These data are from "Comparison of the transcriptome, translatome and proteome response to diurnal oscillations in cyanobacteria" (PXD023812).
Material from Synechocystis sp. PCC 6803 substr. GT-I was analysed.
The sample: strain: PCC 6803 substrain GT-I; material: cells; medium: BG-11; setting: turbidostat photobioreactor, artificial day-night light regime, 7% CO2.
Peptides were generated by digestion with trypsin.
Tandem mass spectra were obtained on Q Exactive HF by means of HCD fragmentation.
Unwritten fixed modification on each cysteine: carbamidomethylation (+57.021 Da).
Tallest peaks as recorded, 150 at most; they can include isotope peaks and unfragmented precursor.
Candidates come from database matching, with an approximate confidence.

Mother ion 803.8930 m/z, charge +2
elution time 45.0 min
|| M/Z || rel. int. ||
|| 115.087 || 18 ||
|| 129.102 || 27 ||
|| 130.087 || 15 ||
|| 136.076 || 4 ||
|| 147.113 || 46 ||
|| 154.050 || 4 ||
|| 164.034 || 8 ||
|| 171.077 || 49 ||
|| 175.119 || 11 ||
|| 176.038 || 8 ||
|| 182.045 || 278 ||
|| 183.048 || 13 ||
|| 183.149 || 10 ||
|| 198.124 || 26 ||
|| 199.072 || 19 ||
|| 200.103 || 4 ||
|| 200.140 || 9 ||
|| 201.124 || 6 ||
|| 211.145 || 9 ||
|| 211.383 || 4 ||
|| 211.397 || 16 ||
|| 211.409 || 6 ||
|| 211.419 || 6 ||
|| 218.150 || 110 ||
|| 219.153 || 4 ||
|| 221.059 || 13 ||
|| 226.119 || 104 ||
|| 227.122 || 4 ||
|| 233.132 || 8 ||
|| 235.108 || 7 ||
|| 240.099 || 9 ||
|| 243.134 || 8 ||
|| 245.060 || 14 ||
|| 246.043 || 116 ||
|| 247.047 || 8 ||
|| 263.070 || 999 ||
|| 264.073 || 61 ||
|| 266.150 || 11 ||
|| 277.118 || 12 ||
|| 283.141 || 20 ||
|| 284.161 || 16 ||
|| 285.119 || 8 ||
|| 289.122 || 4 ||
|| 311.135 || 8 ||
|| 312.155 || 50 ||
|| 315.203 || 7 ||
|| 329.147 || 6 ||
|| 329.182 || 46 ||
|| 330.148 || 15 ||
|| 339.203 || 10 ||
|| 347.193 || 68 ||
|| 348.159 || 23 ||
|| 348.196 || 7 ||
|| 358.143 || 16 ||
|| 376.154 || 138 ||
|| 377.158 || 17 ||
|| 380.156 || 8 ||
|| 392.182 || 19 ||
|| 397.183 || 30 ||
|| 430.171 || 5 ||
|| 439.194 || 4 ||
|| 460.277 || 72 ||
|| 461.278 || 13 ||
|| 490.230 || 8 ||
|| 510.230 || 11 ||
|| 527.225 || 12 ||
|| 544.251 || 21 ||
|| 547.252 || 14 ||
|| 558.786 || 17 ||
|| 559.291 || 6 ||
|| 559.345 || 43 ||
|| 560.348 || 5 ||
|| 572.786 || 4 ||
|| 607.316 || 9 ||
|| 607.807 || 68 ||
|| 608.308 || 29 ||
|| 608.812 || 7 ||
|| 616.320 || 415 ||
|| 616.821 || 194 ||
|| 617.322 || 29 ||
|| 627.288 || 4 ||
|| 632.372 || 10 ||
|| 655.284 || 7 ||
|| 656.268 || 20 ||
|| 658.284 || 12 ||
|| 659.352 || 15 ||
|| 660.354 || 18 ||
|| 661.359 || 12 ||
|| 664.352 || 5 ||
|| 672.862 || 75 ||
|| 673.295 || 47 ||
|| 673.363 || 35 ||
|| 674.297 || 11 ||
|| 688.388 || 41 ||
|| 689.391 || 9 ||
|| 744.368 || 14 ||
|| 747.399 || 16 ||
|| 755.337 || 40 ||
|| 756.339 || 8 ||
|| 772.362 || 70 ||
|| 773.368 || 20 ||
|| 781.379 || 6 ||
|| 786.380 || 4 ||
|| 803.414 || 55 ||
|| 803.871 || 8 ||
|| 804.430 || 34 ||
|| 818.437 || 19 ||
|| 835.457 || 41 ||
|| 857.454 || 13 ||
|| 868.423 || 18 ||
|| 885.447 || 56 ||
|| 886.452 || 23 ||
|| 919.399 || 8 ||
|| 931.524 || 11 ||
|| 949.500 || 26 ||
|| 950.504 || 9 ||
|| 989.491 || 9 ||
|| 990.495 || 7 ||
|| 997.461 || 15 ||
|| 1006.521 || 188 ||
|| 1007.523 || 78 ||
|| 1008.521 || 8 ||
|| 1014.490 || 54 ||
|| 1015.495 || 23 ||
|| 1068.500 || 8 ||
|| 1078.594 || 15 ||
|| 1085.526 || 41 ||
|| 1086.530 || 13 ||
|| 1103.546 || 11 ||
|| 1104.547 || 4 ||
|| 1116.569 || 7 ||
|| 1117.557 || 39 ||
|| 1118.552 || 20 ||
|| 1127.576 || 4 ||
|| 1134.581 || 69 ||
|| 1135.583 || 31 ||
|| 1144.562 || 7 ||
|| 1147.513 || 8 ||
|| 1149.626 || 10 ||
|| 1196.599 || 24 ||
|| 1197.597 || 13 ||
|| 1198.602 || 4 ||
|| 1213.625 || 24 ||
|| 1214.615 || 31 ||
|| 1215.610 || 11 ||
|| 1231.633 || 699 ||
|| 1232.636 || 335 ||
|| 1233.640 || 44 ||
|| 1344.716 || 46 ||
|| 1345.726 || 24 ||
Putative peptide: DM(ox)LPQGNFEVIEAK (very high)
Elemental formula: C70H111N17O24S; Monoisotopic mass: 1605.7709 Da; Precursor mass error: +0.4 ppm; Share of listed intensity explained: 77%; Taxon: Synechocystis sp.
What each peak is:
mz,ion
263.070,b2
1231.633,y11
616.320,y11 2+
1232.636,y11 13C
616.821,y11 2+ 13C
1006.521,y9
376.154,b3
218.150,y2
226.119,int. PQ
1007.523,y9 13C
672.862,y12 2+
460.277,y4
1134.581,y10
347.193,y3
607.807,y11-NH3 2+
264.073,b2 13C
312.155,b3-CH4SO
673.295,int. PQGNFE
1344.716,y12
329.182,y3-H2O
147.113,y1
1233.640,y11 13C2
559.345,y5
688.388,y6
835.457,y7
1117.557,y10-NH3
673.363,y12 2+ 13C
1214.615,y11-NH3
1135.583,y10 13C
397.183,int. PQGN
608.308,y11-NH3 2+ 13C
617.322,y11 2+ 13C2
129.102,y1-H2O
949.500,y8
198.124,int. PQ-CO
1345.726,y12 13C
1196.599,b11-CH4SO
1213.625,y11-H2O
348.159,a3
544.251,int. PQGNF
283.141,int. PQG
1118.552,y10-NH3 13C
199.072,b2-CH4SO
818.437,y7-NH3
558.786,y10-H2O 2+
377.158,b3 13C
358.143,b3-H2O
130.087,y1-NH3
245.060,b2-H2O
461.278,y4 13C
1197.597,b11-CH4SO 13C
658.284,b6
277.118,int. FE
1215.610,y11-NH3 13C
674.297,int. PQGNFE 13C
183.149,int. LP-CO
339.203,int. LPQ
607.316,y11-H2O 2+
989.491,y9-NH3
950.504,y8 13C
689.391,y6 13C
200.140,y2-H2O
211.145,int. LP
1008.521,y9 13C2
243.134,int. IE
490.230,int. NFEV
1147.513,b10
919.399,b8
1116.569,y10-H2O
990.495,y9-NH3 13C
608.812,y11-NH3 2+ 13C2
348.196,y3 13C
201.124,y2-NH3
559.291,y10-H2O 2+ 13C
560.348,y5 13C
664.352,y12-NH3 2+
1198.602,b11-CH4SO 13C2
227.122,int. PQ 13C
219.153,y2 13C